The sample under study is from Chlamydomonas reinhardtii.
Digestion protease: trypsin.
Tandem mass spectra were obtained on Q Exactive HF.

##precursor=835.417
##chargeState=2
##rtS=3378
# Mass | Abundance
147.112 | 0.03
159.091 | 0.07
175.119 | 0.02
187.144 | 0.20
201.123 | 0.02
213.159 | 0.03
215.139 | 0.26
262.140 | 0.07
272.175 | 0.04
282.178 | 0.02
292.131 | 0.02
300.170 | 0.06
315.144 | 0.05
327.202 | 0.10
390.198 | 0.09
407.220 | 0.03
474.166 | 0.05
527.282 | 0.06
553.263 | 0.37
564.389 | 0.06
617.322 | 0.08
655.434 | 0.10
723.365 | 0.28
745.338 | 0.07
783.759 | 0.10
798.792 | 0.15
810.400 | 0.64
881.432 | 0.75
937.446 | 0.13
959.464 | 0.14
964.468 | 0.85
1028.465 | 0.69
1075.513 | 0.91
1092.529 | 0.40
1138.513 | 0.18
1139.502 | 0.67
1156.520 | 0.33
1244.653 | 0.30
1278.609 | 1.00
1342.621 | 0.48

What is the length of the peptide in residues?
Length: 14 residues.

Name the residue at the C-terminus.
Lysine (K)

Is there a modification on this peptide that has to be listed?
Yes, it has oxidation on M6.

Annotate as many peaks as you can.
[(147.112, "y1 +K"), (262.140, "y2 +D"), (390.198, "y3 +Q"), (553.263, "y4 +Y"), (723.365, "y6 +GL"), (810.400, "y7 +S"), (881.432, "y8 +A"), (1028.465, "y9 +M[+15.9949]"), (1156.520, "y10 +Q"), (1342.621, "y11 +W"), (215.139, "b2 +TL"), (964.468, "y9-CH4SO"), (1092.529, "y10-CH4SO"), (1138.513, "y10-H2O"), (1139.502, "y10-NH3"), (1278.609, "y11-CH4SO"), (187.144, "a2"), (272.175, "IW-CO internal"), (292.131, "YQ internal"), (300.170, "IW internal"), (315.144, "WQ internal"), (159.091, "imm. W")]

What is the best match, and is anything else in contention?
1) TLIWQM[+15.9949]ASGLYQDK (99%)

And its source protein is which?
Uncharacterized protein (CHLRE_03g146167v5, A8J2X8), residues 133 to 146.

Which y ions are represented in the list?
y1, y2, y3, y4, y6, y7, y8, y9, y10 and y11.